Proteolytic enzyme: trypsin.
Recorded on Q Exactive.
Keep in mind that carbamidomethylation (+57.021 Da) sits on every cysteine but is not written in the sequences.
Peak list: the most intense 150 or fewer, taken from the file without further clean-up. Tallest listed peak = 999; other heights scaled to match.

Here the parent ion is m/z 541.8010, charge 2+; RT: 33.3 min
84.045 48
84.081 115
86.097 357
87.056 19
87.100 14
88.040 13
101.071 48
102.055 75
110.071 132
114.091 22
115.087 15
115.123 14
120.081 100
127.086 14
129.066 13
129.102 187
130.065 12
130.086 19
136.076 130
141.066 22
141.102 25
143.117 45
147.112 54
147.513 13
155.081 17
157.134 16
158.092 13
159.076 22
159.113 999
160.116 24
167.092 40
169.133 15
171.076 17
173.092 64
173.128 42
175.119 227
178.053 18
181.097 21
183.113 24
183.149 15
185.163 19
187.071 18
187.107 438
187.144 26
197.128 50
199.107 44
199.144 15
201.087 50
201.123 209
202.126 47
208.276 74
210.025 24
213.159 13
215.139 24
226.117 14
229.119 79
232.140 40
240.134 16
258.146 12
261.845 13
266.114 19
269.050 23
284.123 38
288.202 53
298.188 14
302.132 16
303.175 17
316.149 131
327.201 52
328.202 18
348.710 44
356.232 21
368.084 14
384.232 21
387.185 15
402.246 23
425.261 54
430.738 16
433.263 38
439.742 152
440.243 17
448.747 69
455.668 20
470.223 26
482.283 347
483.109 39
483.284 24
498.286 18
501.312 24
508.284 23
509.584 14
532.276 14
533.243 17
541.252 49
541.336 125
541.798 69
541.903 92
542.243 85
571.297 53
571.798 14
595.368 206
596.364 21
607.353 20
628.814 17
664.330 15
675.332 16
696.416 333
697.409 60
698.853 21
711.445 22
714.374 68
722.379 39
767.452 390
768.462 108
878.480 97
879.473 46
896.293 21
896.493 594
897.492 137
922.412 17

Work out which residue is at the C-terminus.
Arginine, R.

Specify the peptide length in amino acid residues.
10 residues in total.

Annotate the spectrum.
y1	175.119
y2	288.202
y3	425.261
y4	482.283
y5	595.368
y5^2+	298.188
y6	696.416
y6^2+	348.710
y7	767.452
y7^2+	384.232
y8	896.493
y8^2+	448.747
y9^2+	498.286
b2	187.107
b3	316.149
b4	387.185
y1-NH3	158.092
y8-H2O	878.480
y8-H2O^2+	439.742
b5-H2O	470.223
a2	159.113
parent^2+	541.798
internal-AT-H2O	155.081
internal-AT	173.092
internal-TL-CO	187.144
internal-TL-H2O	197.128
internal-EA	201.087
internal-VE-CO	201.123
internal-TL	215.139
internal-VE	229.119
internal-EAT-H2O	284.123
internal-EAT	302.132
Imm-E-H2O	84.045
Imm-L/I	86.097
Imm-E	102.055
Imm-H	110.071
Imm-L/I isotope	87.100
a2 isotope	160.116
internal-VE-CO isotope	202.126
y8-H2O^2+ isotope	440.243
y4 isotope	483.284
y7 isotope	768.462
y8 isotope	897.492

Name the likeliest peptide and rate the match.
SVEATLGHLR
Estimated confidence: very strong, 99%
Close rivals: nothing close
Likely co-fragmented peptide: TDPGPIVVGAR, charge 2, m/z 541.30; its peaks: y3 303.175, y4 402.246, y5 501.312, y7 711.445